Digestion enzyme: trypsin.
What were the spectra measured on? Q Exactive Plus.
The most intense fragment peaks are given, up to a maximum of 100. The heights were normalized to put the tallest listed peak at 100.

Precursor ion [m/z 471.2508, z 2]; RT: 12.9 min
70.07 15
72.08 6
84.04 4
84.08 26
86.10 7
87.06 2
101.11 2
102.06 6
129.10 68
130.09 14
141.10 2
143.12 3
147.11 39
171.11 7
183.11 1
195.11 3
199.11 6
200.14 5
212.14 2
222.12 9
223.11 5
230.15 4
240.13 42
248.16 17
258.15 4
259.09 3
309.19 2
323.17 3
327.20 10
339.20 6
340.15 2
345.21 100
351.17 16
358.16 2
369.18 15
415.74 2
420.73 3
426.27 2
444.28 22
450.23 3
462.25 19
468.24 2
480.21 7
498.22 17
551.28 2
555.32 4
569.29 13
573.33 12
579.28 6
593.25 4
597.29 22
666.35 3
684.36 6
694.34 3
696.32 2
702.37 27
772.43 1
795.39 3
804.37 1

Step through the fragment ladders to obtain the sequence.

Precursor m/z 471.2508 at 2+ works out to 940.487 Da neutral mass.

The y ladder begins at 19.018 (water plus a proton) and is read from the C-terminus:
y1 147.11: +128.09 = K
y2 248.16: +101.05 = T
y3 345.21: +97.05 = P
y4 444.28: +99.07 = V
y5 573.33: +129.05 = E
y6 702.37: +129.04 = E
How far from the last y ion to MH+? 239.12 = a gap, not read here

b ions read from the N-terminal end; the starting point is a proton (1.007):
b(n) 240.13: +239.12 = a gap, not read here
b(n) 369.18: +129.05 = E
b(n) 498.22: +129.04 = E
b(n) 597.29: +99.07 = V
b(n) 694.34: +97.05 = P
b(n) 795.39: +101.05 = T
From: last b ion; to: whole peptide (MH+ - H2O); difference: 128.09 = K

Sequence with mass gaps: <239.12>EEVPTK.

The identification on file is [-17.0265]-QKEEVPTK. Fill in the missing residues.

[-17.0265]-QK weighs 239.127, for the gap of 239.12.
Total: 940.487 Da calculated, 940.487 Da from the precursor.

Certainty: very strong
Matched peaks:
70.07: immonium P
72.08: immonium V
84.04: a1
84.08: immonium K-NH3
101.11: immonium K
102.06: immonium E
129.10: y1-H2O
130.09: y1-NH3
147.11: y1
171.11: internal PT-CO
199.11: internal PT
212.14: a2
222.12: b2-H2O
223.11: b2-NH3
230.15: y2-H2O
240.13: b2
248.16: y2
258.15: internal KE
259.09: internal EE
327.20: y3-H2O
340.15: internal EEV-H2O
345.21: y3
351.17: b3-H2O
358.16: internal EEV
369.18: b3
415.74: y7++
426.27: y4-H2O
444.28: y4
462.25: prec-H2O++
480.21: b4-H2O
498.22: b4
555.32: y5-H2O
569.29: a5
573.33: y5
579.28: b5-H2O
597.29: b5
666.35: a6
684.36: y6-H2O
694.34: b6
702.37: y6
795.39: b7